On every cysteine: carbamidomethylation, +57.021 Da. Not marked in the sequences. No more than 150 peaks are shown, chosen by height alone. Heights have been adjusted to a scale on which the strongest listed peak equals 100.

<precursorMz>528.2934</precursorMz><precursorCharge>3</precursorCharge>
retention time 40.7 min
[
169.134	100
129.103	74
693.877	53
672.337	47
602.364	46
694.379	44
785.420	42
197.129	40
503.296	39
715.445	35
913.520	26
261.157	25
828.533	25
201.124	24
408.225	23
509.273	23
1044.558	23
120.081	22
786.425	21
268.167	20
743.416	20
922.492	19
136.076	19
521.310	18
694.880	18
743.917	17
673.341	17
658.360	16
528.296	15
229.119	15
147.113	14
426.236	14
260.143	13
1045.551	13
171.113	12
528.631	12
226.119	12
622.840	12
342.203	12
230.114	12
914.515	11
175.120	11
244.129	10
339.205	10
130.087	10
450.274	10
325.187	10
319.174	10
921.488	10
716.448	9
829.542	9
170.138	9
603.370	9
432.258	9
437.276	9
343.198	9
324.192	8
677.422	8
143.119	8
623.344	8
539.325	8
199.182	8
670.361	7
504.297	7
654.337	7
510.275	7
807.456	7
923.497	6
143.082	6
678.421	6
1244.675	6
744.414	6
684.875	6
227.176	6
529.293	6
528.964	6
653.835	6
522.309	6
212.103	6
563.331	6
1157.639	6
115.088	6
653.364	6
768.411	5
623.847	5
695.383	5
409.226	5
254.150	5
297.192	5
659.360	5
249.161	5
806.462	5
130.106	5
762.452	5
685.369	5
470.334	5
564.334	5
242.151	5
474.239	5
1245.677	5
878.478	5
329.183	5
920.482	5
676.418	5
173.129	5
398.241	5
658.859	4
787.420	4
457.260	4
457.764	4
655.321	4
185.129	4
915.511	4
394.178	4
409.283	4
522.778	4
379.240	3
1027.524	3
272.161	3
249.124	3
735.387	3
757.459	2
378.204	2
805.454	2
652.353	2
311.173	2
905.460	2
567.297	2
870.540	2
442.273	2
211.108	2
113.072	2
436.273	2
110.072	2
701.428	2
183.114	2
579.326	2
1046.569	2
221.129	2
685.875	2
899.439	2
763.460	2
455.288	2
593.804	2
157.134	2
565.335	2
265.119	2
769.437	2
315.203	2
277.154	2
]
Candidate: PVAASIMKIYTFNK
Confidence: confident, 99%
Elemental formula: C74H119N17O19S | Explained intensity: 68% | Bonds covered: 13 of 13 | Protein's organism: Homo sapiens | Neutral mass: 1581.858 Da | Order taken from the database: none
Matched peaks:
a2	169.134
y1-18	129.103
y12^2+	693.877
y5	672.337
y12^2+ isotope	694.379
y6	785.420
b2	197.129
y7	913.520
y2	261.157
internal SI	201.124
y3	408.225
y4	509.273
y8	1044.558
immonium F	120.081
y6 isotope	786.425
b3	268.167
y13^2+	743.416
immonium Y	136.076
b6-18	521.310
y12^2+ 2nd isotope	694.880
y13^2+ isotope	743.917
y5 isotope	673.341
y11^2+	658.360
parent^3+	528.296
y1	147.113
b5	426.236
internal MK	260.143
internal VA	171.113
parent^3+ isotope	528.631
y10^2+	622.840
internal AAS	230.114
y7 isotope	914.515
y2-17	244.129
b4	339.205
y1-17	130.087
a2 isotope	170.138
internal AASI	343.198
internal VA-28	143.119
y10^2+ isotope	623.344
b6	539.325
b7	670.361
y4 isotope	510.275
internal AA	143.082
y10	1244.675
y13^2+ 2nd isotope	744.414
y12-18^2+	684.875
parent^3+ 3rd isotope	529.293
parent^3+ 2nd isotope	528.964
b6-18 isotope	522.309
internal AAS-18	212.103
y9	1157.639
internal AA-28	115.088
y10^2+ 2nd isotope	623.847
y12^2+ 3rd isotope	695.383
y3 isotope	409.226
internal ASI-18	254.150
y11^2+ 2nd isotope	659.360
internal IY-28	249.161
y1-18 isotope	130.106
internal VAA	242.151
y10 isotope	1245.677
internal VAAS	329.183
internal SI-28	173.129
a5	398.241
y11^2+ isotope	658.859
y7^2+	457.260
y7^2+ isotope	457.764
y7 2nd isotope	915.511
y8^2+	522.778
y8-17	1027.524
internal ASI	272.161
internal TF	249.124
internal IYT	378.204
b7-18	652.353
internal SI-18	183.114
y9^2+	579.326
internal TF-28	221.129
internal YT	265.119
internal IY	277.154

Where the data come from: This sample is of Homo sapiens origin. Fragmentation = HCD.